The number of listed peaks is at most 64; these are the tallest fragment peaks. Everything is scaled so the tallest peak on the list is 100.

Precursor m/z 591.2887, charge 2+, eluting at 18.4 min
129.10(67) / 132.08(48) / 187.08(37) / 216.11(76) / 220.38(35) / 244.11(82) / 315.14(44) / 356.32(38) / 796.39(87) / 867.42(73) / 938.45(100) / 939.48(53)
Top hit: GWAATDNKYR 90%
Molecular formula: C52H76N16O16 | Theoretical neutral mass: 1180.5625 Da | Explained intensity: 56% | Backbone bonds with an ion: 3 of 9 | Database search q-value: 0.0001 | Observed mass: 1180.563 Da
Interpreted peaks:
mz,ion
796.39,y6
867.42,y7
938.45,y8
244.11,b2
216.11,a2

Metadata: Source organism: Arabidopsis thaliana. Proteins were digested with trypsin. Fragmentation was carried out by HCD, with Orbitrap Exploris 480 as the instrument.